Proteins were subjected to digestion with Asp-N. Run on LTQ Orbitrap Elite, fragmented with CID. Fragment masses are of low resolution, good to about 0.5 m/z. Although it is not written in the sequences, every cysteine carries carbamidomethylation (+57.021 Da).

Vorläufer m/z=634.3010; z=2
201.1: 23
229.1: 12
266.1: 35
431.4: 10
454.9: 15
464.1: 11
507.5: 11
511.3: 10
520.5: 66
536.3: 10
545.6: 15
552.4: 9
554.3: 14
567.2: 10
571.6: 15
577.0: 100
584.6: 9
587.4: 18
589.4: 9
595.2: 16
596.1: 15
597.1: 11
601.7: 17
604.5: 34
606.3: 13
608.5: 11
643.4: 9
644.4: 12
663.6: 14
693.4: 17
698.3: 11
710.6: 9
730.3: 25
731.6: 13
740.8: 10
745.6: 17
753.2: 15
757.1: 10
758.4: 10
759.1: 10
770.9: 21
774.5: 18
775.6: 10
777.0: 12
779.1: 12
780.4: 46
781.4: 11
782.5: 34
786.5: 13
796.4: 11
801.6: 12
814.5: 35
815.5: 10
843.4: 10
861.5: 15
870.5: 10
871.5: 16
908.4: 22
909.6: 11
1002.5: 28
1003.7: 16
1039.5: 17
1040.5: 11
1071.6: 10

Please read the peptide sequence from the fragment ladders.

Precursor record: m/z 634.3010 | charge 2+ | neutral mass 1266.587 Da.

Take water plus a proton (19.018) as the start and read the y series from the C-terminus:
y2 266.1: +247.1 = a gap consistent with C(+57.02) + S
y 567.2: +301.1 = a gap consistent with D + W
y 780.4: +213.2 = a gap consistent with G + R, or N + V
y 908.4: +128.0 = K/Q
y 1039.5: +131.1 = M
Spacing between the final y ion and MH+: 228.1 = a gap consistent with D + L/I, or E + V, or M + P, or N + N

b-ion series, N-terminus onward, starting at 1.007 (a proton):
b2 229.1: +228.1 = a gap consistent with D + L/I, or E + V, or M + P, or N + N
b 644.4: +415.3 = an unread stretch
b 814.5: +170.1 = a gap consistent with A + V, or G + L/I
b 871.5: +57.0 = G
b 1002.5: +131.0 = M
The whole peptide (MH+ - H2O) lies 247.1 above the last b ion, matching a gap consistent with C(+57.02) + S

b 644.4 plus y 780.4 differs from the neutral mass plus two protons by 156.2 = R
b 644.4 plus y 567.2 differs from the neutral mass plus two protons by 57.0 = G
b 814.5 plus y 567.2 differs from the neutral mass plus two protons by 113.1 = L/I

Sequence with mass gaps: (228.1 Da)M(K/Q)RGLGM(247.1 Da). Each L may be isoleucine.

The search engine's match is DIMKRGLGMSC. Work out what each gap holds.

- DI: calculated 228.111, observed 228.1
- SC[Carbamidomethyl]: calculated 247.063, observed 247.1
The whole peptide comes to 1266.588 Da, against 1266.587 measured.

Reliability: 0.99
Peaks accounted for:
201.1  a2+
229.1  b2+
266.1  y2+
454.9  y8++
520.5  y9++
567.2  y5+
577.0  y10++
606.3  y6-H2O+
644.4  b5+
780.4  y7+
781.4  y7+ 13C
796.4  b7-H2O+
814.5  b7+
815.5  b7+ 13C
871.5  b8+
908.4  y8+
909.6  y8+ 13C
1002.5  b9+
1003.7  b9+ 13C
1039.5  y9+
1040.5  y9+ 13C
1071.6  b10-H2O+